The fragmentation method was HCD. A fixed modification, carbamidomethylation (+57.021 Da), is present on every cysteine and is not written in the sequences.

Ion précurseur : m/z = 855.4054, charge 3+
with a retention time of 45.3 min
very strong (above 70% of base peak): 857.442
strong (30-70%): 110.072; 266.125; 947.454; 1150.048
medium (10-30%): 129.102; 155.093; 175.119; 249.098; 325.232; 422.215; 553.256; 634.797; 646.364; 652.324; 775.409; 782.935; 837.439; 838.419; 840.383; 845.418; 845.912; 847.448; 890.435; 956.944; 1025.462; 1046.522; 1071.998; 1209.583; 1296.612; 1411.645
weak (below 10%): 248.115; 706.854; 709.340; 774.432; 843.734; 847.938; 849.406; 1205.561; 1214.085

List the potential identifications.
{"HQGVMVGMGQKDSYVGDEAQSKRG": "99%"}

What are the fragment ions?
646.364,y6
775.409,y7
890.435,y8
947.454,y9
1046.522,y10
1209.583,y11
1296.612,y12
1411.645,y13
956.944,y18(2+)
1071.998,y20(2+)
1150.048,y22(2+)
266.125,b2
422.215,b4
553.256,b5
652.324,b6
709.340,b7
840.383,b8
1025.462,b10
634.797,b12(2+)
1205.561,y23-17(2+)
248.115,b2-18
249.098,b2-17
849.406,precursor-18(3+)
110.072,imm H

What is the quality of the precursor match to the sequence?
Computed m/z 855.4042, giving +1.4 ppm error.

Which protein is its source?
Actin, cytoplasmic 2 (ACTG1, P63261), residues 40 to 63; it is shared, with other genes numbering 5.